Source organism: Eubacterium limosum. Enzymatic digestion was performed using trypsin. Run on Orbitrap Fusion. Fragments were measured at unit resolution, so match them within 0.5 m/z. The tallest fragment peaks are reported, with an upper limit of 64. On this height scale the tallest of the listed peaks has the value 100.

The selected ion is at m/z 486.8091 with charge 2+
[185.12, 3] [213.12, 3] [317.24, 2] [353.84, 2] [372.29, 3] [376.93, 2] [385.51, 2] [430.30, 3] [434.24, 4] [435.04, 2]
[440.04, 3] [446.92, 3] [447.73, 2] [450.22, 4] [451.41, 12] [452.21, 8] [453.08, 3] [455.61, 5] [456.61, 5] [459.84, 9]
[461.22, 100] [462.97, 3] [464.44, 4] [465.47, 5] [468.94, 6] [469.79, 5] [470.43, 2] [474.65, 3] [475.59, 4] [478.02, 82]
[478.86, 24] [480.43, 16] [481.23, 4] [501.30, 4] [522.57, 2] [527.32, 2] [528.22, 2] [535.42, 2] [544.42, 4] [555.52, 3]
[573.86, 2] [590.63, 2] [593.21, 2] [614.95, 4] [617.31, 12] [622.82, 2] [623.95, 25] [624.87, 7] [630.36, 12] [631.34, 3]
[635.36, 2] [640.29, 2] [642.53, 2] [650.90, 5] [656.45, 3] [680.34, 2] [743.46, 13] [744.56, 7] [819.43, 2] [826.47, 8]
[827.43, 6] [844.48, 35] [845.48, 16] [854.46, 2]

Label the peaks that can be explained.
317.24 y(3) +GLK, 430.30 y(4) +L, 501.30 y(5) +A, 630.36 y(6) +E, 743.46 y(7) +I, 844.48 y(8) +T, 656.45 b(6), 826.47 b(8) +GL, 213.12 b(2)-NH3, 478.02 parent-H2O++, 631.34 y(6) iso1, 744.56 y(7) iso1, 845.48 y(8) iso1

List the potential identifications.
KTIEALGLK, probability 0.99

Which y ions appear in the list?
y3, y4, y5, y6, y7 and y8.